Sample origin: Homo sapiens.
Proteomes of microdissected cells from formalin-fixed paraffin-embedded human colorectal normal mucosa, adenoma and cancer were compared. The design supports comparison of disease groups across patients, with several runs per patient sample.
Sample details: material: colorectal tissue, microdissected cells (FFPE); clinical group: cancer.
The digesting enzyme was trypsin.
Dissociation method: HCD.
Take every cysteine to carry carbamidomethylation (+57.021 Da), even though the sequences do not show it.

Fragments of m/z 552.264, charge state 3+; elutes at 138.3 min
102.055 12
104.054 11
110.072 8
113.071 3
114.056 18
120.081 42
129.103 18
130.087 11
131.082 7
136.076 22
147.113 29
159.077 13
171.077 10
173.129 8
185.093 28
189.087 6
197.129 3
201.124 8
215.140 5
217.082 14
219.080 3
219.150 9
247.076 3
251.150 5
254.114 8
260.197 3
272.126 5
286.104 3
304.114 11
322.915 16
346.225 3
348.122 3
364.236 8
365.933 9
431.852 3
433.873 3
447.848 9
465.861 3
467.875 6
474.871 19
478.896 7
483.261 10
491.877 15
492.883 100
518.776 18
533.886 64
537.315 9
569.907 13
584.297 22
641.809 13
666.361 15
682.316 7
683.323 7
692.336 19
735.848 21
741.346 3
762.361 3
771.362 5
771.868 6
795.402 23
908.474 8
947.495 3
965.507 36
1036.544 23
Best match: [Acetyl]-AASTDMAGLEESFRK [0.99]
Modifications: acetylation on the N-terminus; Theoretical neutral mass: 1653.7668 Da; Backbone bonds with an ion: 11 of 14; Protein match: Tubulin polymerization-promoting protein family member 3 (TPPP3, Q9BW30); Protein positions: 2-16; Observed mass: 1653.770 Da; Residues the ladder does not order: G8-L9, S12-R14
Peak assignments: 147.113 is y1 | 537.315 is y4 | 666.361 is y5 | 795.402 is y6 | 965.507 is y8 | 483.261 is y8++ | 1036.544 is y9 | 518.776 is y9++ | 584.297 is y10++ | 641.809 is y11++ | 692.336 is y12++ | 735.848 is y13++ | 771.362 is y14++ | 114.056 is b1 | 185.093 is b2 | 272.126 is b3 | 129.103 is y1-H2O | 130.087 is y1-NH3 | 947.495 is y8-H2O | 683.323 is y12-H2O++ | 762.361 is y14-H2O++ | 254.114 is b3-H2O | 131.082 is internal AS-CO | 159.077 is internal AS | 171.077 is internal ST-H2O | 189.087 is internal ST | 217.082 is internal TD | 219.080 is internal DM-CO | 247.076 is internal DM | 286.104 is internal STD-H2O | 304.114 is internal STD | 348.122 is internal TDM | 102.055 is immonium E | 104.054 is immonium M | 120.081 is immonium F | 771.868 is y14++ isotope